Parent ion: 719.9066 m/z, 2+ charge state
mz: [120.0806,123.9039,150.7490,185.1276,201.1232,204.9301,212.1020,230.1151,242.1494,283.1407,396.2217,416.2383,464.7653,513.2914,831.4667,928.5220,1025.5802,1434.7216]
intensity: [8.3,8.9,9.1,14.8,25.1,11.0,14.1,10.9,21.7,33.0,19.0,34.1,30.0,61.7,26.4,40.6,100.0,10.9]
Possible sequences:
1. LAGATPPPPYVISR (90%)
Mods: none | Precursor error: +0.4 ppm | Matched intensity: 83% | Precursor neutral mass: 1437.799 Da | Order not shown by the fragments: L1-A2, A4-T5, P8-R14
Matched peaks: {"185.13": "b2", "201.12": "int. IS", "212.10": "int. GAT-18", "230.12": "int. GAT", "242.15": "b3", "396.22": "b5-18", "416.24": "y7^2", "464.77": "y8^2", "513.29": "y9^2", "831.47": "y7", "928.52": "y8", "1025.58": "y9"}

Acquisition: Species: Physcomitrium patens. The sample: material: protonema; treatment: low light; mixed genotypes: wild type background (plastid roGFP2 sensor line) and gr1 knockout. Proteins were proteolysed with trypsin. Acquisition: HCD on Q Exactive.